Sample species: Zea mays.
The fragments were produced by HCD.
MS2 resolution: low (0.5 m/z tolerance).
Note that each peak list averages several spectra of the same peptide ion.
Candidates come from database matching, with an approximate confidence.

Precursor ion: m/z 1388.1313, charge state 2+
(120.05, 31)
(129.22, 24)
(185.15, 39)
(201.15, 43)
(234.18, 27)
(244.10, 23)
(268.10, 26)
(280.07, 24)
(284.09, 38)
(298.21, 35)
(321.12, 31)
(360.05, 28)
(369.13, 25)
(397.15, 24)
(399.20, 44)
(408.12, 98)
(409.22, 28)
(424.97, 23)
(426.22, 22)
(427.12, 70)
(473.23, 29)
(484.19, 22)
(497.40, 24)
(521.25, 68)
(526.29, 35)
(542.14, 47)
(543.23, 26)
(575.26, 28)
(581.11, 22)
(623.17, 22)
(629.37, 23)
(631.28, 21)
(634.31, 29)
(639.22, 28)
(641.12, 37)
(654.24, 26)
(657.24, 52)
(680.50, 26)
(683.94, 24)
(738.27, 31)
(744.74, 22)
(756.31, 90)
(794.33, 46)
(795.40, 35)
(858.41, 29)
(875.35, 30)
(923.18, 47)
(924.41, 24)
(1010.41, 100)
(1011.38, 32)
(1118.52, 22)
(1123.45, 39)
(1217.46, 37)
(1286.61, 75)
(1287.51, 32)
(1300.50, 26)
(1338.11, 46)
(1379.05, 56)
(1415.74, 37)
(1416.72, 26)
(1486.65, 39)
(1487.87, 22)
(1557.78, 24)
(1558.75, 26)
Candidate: VPSLEDDFGQ[Deamidated]EAAEYLSEC[Carbamidomethyl]LLSSSK
Certainty: confident
Formula: C119H183N27O47S; Monoisotopic mass: 2774.2480 Da; Backbone bonds with an ion: 17 of 24; Order not fixed by the main ion series: V1-S3, F8-E11, S17-E18, S24-K25
Fragment matches: y9 1010.41 | y4 408.12 | b7 756.31 | y11 1286.61 | y5 521.25 | precursor-H2O++ 1379.05 | y7 794.33 | y10 1123.45 | y13 1486.65 | b3 284.09 | y12 1415.74 | b6 641.12 | b5 526.29 | y11 isotope 1287.51 | y9 isotope 1011.38 | F immonium 120.05 | b7-H2O 738.27 | y3 321.12 | a8 875.35 | y6 634.31 | y4 isotope 409.22 | y2 234.18 | y14 isotope 1558.75 | y12 isotope 1416.72 | a4 369.13 | y14 1557.78 | b4 397.15 | b6-H2O 623.17